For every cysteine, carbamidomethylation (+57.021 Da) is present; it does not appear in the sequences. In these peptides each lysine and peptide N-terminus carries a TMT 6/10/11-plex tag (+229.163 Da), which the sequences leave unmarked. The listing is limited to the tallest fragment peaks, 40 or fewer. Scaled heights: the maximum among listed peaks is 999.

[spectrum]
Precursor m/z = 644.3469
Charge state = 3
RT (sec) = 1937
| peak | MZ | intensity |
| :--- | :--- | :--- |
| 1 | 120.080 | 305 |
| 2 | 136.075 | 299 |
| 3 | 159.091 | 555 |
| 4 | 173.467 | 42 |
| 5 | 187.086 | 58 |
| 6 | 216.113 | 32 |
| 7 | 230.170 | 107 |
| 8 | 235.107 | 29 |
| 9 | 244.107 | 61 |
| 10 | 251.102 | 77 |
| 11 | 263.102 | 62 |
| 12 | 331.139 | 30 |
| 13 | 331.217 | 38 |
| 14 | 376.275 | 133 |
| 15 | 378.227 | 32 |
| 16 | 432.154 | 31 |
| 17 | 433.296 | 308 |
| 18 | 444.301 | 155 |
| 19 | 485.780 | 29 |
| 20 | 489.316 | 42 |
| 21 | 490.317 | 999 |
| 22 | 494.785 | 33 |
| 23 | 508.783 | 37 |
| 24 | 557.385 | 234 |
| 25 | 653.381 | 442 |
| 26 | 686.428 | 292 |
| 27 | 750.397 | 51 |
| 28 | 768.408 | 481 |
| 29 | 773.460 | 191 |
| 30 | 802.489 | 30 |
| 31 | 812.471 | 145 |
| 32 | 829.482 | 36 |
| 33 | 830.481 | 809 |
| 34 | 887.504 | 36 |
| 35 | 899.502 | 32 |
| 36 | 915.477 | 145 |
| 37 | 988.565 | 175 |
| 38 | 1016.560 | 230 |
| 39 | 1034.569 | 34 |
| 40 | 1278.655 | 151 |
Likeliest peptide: TLIESGWFDYGGK (99%)
Elemental formula: C85[13C]8H137N17[15N]2O25; Theoretical neutral mass: 1930.0242 Da; Share of listed intensity explained: 93%; Bonds covered: 12 of 12; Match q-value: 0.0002; Observed mass: 1930.019 Da
Peak identities:
y1: 376.275
y2: 433.296
y3: 490.317
y4: 653.381
y5: 768.408
y6: 915.477
b1: 331.217
b2: 444.301
b3: 557.385
b4: 686.428
b5: 773.460
b6: 830.481
b7: 1016.560
b9: 1278.655
y5-H2O: 750.397
b6-H2O: 812.471
a6: 802.489
a7: 988.565
GW-CO internal: 216.113
FD-CO internal: 235.107
GW internal: 244.107
FD internal: 263.102
SGW internal: 331.139
imm(F): 120.080
imm(Y): 136.075
imm(W): 159.091
intact tag: 230.170

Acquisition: The sample originates from Thermochaetoides thermophila. Conditions of this sample: strain: CGMCC 3.17990; material: mycelium; medium: CCM medium; time: 3 days growth; temperature: 30, 50 and 55 °C mixed in one TMT set; fraction: 10. Proteins were cut into peptides with trypsin. The measurements used Q Exactive Plus as the mass spectrometer and HCD for fragmentation.